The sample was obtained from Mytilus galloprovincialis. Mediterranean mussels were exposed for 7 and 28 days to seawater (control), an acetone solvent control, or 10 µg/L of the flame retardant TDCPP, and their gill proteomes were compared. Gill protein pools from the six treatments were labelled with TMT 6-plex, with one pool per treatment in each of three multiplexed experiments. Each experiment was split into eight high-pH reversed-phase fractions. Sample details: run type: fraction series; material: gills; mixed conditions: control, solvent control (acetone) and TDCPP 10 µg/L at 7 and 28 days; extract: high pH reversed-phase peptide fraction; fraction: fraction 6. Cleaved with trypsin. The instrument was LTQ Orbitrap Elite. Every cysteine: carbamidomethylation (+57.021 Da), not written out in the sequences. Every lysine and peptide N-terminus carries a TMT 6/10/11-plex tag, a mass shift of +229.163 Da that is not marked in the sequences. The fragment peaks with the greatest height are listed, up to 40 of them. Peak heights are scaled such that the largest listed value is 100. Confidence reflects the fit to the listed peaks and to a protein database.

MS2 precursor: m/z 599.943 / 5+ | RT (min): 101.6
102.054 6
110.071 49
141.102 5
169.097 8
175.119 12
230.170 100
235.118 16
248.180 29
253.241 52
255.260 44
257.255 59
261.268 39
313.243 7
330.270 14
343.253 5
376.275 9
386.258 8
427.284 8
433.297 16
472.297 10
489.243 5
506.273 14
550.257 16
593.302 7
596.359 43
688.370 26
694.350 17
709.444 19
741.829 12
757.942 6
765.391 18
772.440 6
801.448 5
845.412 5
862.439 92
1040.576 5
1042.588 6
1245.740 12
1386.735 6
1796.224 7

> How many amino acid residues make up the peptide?
Its length is 21 residues.

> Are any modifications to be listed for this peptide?
No, nothing to report.

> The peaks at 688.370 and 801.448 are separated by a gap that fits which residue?
The two peaks differ by 113.078; this matches leucine or isoleucine (L/I), residue mass 113.084.

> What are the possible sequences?
* LEESLSKPAEPHKPATSPFSR 0.99

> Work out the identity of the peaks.
m/z 230.170: cleaved tag
m/z 862.439: y8
m/z 110.071: imm H
m/z 688.370: b4
m/z 765.391: y7
m/z 694.350: y6
m/z 506.273: y4
m/z 175.119: y1
m/z 1245.740: b7
m/z 472.297: b2
m/z 593.302: y5
m/z 102.054: imm E
m/z 845.412: y8-NH3
m/z 801.448: b5
m/z 489.243: y4-NH3
m/z 343.253: b1

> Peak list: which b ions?
b1, b2, b4, b5 and b7.

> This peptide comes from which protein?
Glycogenin glucosyltransferase (MGAL_10B012400, A0A8B6HP07), residues 220 to 240.

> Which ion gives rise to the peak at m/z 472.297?
m/z 472.297 is assigned as b2, that is, the first 2 residues (LE), charge 1+.